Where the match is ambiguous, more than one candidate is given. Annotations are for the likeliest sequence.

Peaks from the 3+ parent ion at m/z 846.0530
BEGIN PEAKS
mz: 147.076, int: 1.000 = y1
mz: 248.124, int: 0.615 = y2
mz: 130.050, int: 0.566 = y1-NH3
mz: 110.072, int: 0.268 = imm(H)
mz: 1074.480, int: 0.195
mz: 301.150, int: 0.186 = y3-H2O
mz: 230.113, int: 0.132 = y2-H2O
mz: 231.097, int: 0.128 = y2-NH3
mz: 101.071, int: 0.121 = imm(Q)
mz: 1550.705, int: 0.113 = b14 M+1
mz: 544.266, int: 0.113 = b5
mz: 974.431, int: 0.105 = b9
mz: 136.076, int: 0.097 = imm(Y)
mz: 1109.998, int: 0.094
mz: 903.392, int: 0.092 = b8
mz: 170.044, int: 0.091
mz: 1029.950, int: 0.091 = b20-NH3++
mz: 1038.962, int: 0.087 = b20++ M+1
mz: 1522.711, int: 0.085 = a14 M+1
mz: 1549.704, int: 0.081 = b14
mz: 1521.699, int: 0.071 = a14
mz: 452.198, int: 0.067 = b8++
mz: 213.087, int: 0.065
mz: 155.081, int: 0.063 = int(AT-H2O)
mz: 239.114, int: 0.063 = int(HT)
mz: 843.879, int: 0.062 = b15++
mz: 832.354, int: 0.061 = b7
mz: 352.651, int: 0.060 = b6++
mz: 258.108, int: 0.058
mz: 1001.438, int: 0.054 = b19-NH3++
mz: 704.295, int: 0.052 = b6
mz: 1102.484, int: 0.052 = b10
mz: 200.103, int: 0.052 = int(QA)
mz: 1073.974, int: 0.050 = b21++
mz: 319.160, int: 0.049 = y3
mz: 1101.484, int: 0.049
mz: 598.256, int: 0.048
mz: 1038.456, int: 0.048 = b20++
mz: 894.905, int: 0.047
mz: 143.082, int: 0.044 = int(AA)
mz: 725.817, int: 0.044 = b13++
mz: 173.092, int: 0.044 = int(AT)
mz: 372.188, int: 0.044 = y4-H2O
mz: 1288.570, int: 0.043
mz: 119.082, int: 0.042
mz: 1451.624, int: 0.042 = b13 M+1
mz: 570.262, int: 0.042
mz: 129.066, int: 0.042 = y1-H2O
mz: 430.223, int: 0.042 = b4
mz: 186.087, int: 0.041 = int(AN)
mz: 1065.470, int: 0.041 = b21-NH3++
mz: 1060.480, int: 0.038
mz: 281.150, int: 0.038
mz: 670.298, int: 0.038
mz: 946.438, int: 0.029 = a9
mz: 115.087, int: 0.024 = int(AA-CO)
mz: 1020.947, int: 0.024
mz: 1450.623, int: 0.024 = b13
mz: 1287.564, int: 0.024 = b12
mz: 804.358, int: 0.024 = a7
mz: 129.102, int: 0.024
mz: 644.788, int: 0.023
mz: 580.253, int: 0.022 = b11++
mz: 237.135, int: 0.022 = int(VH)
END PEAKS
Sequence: RAMANC[Carbamidomethyl]QAAQGQYVHTGSSGAAATQ
Conf.: almost certain, 99%
Also possible: none in contention
Theoretical neutral mass: 2535.1343 Da
Error: +1.1 ppm
Backbone bonds with an ion: 17 of 24
Protein: Fructose-bisphosphate aldolase B (Aldob, Q91Y97)
Residues: 331-355
Measured neutral mass: 2535.137 Da
Specificity: one end was not made by the enzyme

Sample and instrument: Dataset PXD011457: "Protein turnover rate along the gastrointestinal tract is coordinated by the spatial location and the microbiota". The material is from Mus musculus. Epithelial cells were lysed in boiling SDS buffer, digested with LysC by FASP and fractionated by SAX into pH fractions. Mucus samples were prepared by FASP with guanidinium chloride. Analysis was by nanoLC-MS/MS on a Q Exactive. Recorded for this sample: treatment: germ-free. The experiment used HCD for fragmentation.